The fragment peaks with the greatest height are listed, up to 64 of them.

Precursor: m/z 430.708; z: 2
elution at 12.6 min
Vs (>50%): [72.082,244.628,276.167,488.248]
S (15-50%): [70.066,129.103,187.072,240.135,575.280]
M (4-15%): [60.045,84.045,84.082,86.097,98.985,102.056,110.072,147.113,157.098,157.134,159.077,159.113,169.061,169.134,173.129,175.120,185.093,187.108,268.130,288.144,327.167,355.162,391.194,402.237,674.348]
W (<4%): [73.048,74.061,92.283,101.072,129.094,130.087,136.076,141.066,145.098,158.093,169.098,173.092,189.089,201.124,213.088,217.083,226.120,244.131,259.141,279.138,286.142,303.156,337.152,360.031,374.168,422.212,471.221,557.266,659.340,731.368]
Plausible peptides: {"EGVSPDTR": 0.99}
Modified residues: none | Monoisotopic mass: 859.4036 Da | Explained intensity: 80% | From protein: 4-hydroxy-3-methoxy-5-polyprenylbenzoate decarboxylase (COQ4, A0A2H3GTG2) | Species: Gibberella zeae | Residues the ladder does not order: none
Fragment annotation: 60.045 [imm S]; 70.066 [imm P]; 72.082 [imm V]; 74.061 [imm T]; 84.045 [imm E-H2O]; 102.056 [a1]; 129.103 [internal GV-CO]; 157.098 [internal GV]; 158.093 [y1-NH3]; 159.077 [a2]; 159.113 [internal VS-CO]; 169.061 [b2-H2O]; 169.098 [internal VS-H2O]; 175.120 [y1]; 185.093 [internal SP]; 187.072 [b2]; 187.108 [internal VS]; 189.089 [internal DT-CO]; 213.088 [internal PD]; 217.083 [internal DT]; 226.120 [internal GVS-H2O]; 244.131 [internal GVS]; 244.628 [y4++]; 259.141 [y2-NH3]; 268.130 [b3-H2O]; 276.167 [y2]; 279.138 [y5-H2O++]; 286.142 [b3]; 288.144 [y5++]; 355.162 [b4-H2O]; 374.168 [y3-NH3]; 391.194 [y3]; 471.221 [y4-NH3]; 488.248 [y4]; 557.266 [y5-H2O]; 575.280 [y5]; 674.348 [y6]; 731.368 [y7]

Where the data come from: Taxon: Fusarium graminearum. Conditions of this sample: extract: stress granule-enriched fraction. The protein sample was treated with trypsin for digestion. Instrument for these spectra: Q Exactive.